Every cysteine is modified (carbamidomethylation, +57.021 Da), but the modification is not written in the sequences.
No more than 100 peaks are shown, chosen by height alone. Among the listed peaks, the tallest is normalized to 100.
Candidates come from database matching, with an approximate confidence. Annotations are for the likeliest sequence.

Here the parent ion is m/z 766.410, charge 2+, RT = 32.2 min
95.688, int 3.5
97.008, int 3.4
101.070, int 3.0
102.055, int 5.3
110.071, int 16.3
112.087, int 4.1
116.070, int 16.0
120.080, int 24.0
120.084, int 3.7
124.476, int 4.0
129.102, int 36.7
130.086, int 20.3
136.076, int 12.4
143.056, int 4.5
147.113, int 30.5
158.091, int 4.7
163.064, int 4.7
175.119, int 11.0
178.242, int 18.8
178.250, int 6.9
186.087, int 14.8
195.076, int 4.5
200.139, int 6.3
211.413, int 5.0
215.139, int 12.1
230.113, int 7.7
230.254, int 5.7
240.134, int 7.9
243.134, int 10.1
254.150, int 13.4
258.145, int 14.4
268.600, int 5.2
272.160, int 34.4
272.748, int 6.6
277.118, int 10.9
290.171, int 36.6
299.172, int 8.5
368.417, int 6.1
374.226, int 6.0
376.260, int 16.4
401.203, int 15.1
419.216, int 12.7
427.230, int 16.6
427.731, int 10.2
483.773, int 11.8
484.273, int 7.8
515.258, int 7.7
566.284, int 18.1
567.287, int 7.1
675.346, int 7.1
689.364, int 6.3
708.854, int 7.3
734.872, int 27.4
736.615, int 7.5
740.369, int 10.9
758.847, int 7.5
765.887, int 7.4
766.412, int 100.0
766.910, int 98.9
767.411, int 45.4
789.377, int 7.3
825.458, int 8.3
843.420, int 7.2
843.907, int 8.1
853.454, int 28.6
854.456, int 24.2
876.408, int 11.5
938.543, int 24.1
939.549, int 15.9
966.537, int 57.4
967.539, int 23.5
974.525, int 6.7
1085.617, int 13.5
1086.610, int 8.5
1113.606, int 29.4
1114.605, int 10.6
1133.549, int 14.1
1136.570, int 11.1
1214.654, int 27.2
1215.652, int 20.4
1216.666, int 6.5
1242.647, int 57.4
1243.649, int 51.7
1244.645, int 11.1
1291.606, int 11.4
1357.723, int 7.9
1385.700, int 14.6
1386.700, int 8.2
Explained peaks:
- 101.070: imm. Q
- 102.055: imm. E
- 112.087: imm. R-NH3
- 120.080: imm. F
- 129.102: y1-H2O
- 130.086: y1-NH3
- 147.113: y1
- 230.113: b2
- 272.160: y2-H2O
- 277.118: internal FE
- 290.171: y2
- 401.203: y3-H2O
- 419.216: y3
- 427.230: b7²⁺
- 427.731: b7²⁺ 13C
- 483.773: b8²⁺
- 484.273: b8²⁺ 13C
- 515.258: b4
- 566.284: y4
- 567.287: y4 13C
- 740.369: b6
- 766.412: p²⁺
- 766.910: p²⁺ 13C
- 767.411: p²⁺ 13C2
- 825.458: a7
- 853.454: b7
- 854.456: b7 13C
- 938.543: a8
- 939.549: a8 13C
- 966.537: b8
- 967.539: b8 13C
- 1085.617: a9
- 1113.606: b9
- 1114.605: b9 13C
- 1214.654: a10
- 1215.652: a10 13C
- 1216.666: a10 13C2
- 1242.647: b10
- 1243.649: b10 13C
- 1244.645: b10 13C2
- 1385.700: b11
- 1386.700: b11 13C
Candidate: TQERPQLIFEE[+14.0157]K [90%]
Mods: methylation on E11
Intensity explained: 71%
Precursor neutral mass: 1530.805 Da

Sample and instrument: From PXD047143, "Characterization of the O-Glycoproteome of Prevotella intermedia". Source species: Prevotella intermedia ATCC 25611 = DSM 20706. Sample details: strain: ATCC 25611. The digestion used trypsin. Setup: Orbitrap Fusion Lumos, HCD.